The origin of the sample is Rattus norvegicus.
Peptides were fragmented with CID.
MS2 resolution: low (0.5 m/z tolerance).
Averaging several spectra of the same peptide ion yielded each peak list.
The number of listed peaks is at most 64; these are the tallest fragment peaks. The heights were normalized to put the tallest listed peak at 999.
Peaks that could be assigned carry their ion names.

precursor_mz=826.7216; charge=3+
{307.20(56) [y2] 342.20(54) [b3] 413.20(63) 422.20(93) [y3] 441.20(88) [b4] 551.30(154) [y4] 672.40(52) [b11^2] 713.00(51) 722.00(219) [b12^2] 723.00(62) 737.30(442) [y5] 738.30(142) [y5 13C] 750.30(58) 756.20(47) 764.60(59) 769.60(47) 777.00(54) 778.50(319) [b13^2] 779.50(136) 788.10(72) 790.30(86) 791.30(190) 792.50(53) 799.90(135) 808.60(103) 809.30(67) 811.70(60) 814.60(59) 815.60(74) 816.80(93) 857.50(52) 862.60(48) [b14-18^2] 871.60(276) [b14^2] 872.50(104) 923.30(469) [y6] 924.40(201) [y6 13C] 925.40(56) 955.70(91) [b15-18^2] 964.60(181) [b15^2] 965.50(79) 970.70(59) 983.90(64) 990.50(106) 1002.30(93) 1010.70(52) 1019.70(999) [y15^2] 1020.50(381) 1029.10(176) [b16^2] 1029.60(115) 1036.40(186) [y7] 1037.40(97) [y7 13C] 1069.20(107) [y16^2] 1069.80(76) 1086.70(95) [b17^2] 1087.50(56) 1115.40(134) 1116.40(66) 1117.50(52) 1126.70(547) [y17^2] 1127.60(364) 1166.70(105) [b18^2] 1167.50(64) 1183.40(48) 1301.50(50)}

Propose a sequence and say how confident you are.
{"ILDVPLC[Carbamidomethyl]KEDC[Carbamidomethyl]VLWWEDC[Carbamidomethyl]K": 0.99}

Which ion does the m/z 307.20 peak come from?
For m/z 307.20, the assignment is y2: the last 2 residues (CK), charge 1+.

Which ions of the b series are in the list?
b3, b4, b11, b12, b13, b14, b15, b16, b17 and b18.

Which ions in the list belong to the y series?
y2, y3, y4, y5, y6, y7, y15, y16 and y17.